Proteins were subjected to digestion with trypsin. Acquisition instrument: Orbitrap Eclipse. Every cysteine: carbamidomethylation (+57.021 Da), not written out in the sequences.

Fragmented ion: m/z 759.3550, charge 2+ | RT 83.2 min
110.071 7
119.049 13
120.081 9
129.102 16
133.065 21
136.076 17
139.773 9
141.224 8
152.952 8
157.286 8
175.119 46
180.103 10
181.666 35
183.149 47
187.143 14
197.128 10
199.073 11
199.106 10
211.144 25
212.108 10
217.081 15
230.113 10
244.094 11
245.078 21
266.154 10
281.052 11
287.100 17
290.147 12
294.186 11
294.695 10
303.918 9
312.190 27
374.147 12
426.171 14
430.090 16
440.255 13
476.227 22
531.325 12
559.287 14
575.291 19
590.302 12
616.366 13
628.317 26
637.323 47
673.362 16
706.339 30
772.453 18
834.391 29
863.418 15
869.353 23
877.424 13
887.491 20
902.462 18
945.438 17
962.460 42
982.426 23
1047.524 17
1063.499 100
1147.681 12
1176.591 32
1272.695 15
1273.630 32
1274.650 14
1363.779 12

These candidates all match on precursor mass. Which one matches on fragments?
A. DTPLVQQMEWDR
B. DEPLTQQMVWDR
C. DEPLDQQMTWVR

DEPLTQQMVWDR, labeled B.

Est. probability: 0.99
Peak labels: 175.119 y1; 183.149 PL-28 internal; 211.144 PL internal; 217.081 a2; 230.113 TQ internal; 245.078 b2; 290.147 y2; 312.190 PLT internal; 476.227 y3; 575.291 y4; 628.317 y10-18(2+); 637.323 y10(2+); 706.339 y5; 834.391 y6; 945.438 y7-17; 962.460 y7; 1063.499 y8; 1176.591 y9; 1273.630 y10